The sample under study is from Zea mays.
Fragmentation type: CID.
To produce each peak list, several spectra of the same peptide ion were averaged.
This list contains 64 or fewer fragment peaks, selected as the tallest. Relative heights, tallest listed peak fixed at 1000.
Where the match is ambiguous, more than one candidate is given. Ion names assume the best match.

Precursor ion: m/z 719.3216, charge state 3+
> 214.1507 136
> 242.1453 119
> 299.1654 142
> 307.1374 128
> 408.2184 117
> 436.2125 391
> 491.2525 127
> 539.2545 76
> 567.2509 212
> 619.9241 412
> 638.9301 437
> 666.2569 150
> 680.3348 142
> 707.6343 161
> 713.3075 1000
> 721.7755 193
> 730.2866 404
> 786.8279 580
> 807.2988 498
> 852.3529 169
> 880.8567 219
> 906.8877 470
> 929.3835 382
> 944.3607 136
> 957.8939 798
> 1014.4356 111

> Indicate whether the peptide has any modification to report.
Yes, list carbamidomethylation on C14 and carbamidomethylation on C17.

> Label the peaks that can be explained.
307.1374 y(2) +C(+57.02)K, 807.2988 y(6), 944.3607 y(7) +H, 666.2569 y(10)^2+ +QMQ, 730.2866 y(11)^2+ +Q, 786.8279 y(12)^2+ +I, 852.3529 y(13)^2+ +M, 880.8567 y(14)^2+ +G, 929.3835 y(15)^2+ +P, 619.9241 y(15)^3+, 957.8939 y(16)^2+ +G, 638.9301 y(16)^3+, 1014.4356 y(17)^2+ +L, 242.1453 b(2) +QL, 299.1654 b(3) +G, 721.7755 y(11)-NH3^2+, 436.2125 b(5)-NH3, 567.2509 b(6)-NH3, 680.3348 b(7)-NH3, 214.1507 a(2), 713.3075 p-H2O^3+

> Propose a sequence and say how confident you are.
QLGPGMIQQMQHPC(+57.02)NEC(+57.02)K
Probability correct: 0.99
Runners-up: none close